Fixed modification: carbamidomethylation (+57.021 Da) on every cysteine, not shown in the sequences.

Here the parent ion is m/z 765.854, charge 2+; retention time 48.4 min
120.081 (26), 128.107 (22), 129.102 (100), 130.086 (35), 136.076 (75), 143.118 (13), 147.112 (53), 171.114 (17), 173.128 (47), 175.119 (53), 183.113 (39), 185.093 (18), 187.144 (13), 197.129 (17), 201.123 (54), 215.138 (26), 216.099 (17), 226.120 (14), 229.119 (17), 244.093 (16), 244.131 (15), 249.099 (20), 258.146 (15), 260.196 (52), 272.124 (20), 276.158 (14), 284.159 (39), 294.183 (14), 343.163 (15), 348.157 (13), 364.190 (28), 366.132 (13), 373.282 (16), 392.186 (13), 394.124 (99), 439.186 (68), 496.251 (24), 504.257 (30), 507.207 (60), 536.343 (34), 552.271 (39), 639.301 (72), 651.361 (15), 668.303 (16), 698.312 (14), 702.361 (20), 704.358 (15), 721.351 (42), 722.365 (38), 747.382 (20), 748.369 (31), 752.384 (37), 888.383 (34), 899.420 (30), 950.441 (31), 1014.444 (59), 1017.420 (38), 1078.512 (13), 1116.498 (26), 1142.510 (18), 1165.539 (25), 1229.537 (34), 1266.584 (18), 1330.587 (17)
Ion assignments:
y1 +K	147.112
y2 +E	276.158
y3 +M(diox)	439.186
y4 +I	552.271
y5 +S	639.301
y6 +L	752.384
y7 +M(ox)	899.420
y8 +D	1014.444
y9 +Q	1142.510
y10 +S	1229.537
y11 +T	1330.587
b2 +VT	201.123
y1-H2O	129.102
y1-NH3	130.086
y2-H2O	258.146
y9-CH4SO	1078.512
y10-CH4SO	1165.539
y11-CH4SO	1266.584
b2-H2O	183.113
b3-H2O	284.159
a2	173.128
int M(ox)LS	348.157
ID: VTTSQDM(ox)LSIM(diox)EK
Estimated confidence: good, 90%
Modified residues: oxidation on M7 and dioxidation on M11 | Intensity explained: 43% | Backbone bonds with an ion: 11 of 12 | Measured neutral mass: 1529.693 Da | Order not fixed by the main ion series: V1-T2

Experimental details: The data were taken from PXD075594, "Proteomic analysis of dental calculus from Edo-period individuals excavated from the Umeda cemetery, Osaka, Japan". This one is from Homo sapiens. Sample conditions: material: dental calculus (archaeological). Digested with trypsin. Spectra were acquired by HCD fragmentation; the instrument was Q Exactive Plus.